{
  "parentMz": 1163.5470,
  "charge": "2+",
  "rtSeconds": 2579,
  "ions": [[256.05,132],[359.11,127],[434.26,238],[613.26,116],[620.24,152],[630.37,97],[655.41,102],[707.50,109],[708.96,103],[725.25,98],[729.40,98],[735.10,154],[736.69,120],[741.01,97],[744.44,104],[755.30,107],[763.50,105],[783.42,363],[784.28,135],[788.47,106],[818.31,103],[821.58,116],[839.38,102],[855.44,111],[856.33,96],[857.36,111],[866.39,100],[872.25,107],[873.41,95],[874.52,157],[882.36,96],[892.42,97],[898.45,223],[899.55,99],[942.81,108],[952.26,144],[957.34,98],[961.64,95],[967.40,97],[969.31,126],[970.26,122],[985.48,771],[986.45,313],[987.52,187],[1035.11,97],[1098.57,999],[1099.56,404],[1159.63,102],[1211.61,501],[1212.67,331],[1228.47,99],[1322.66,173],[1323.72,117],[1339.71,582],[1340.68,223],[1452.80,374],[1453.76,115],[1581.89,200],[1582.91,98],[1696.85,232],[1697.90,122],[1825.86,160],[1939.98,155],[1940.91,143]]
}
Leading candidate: DTGLNEDELQILSDYWGTTR, secure, 99%
Mods: none | Calculated monoisotopic mass: 2325.0761 Da | Precursor mass error: +1.4 ppm | Explained intensity: 69% | Neutral mass: 2325.079 Da | Residues the ladder does not order: D1-L4, G17-R20
Peak identities: b3-H2O (256.05) | y4 (434.26) | b6-NH3 (613.26) | y5 (620.24) | b6 (630.37) | y6 (783.42) | y6 iso1 (784.28) | b8-NH3 (857.36) | b8 (874.52) | y7 (898.45) | y7 iso1 (899.55) | y16-H2O^2 (961.64) | y8-H2O (967.40) | y8 (985.48) | y8 iso1 (986.45) | y9 (1098.57) | y9 iso1 (1099.56) | y10 (1211.61) | y10 iso1 (1212.67) | b11 (1228.47) | y11-NH3 (1322.66) | y11 (1339.71) | y11 iso1 (1340.68) | y12 (1452.80) | y12 iso1 (1453.76) | y13 (1581.89) | y13 iso1 (1582.91) | y14 (1696.85) | y14 iso1 (1697.90) | y15 (1825.86) | y16 (1939.98) | y16 iso1 (1940.91)

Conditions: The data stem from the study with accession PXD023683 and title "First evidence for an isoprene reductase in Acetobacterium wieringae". Sample conditions: organism: enrichment culture (Acetobacterium wieringae and Comamonas sp.); material: cells; medium: H2/bicarbonate minimal medium; treatment: no isoprene; time: 10 days. Protease for the digest: trypsin. Acquired on Orbitrap Fusion Lumos with HCD. Fragments were measured at unit resolution, so match them within 0.5 m/z.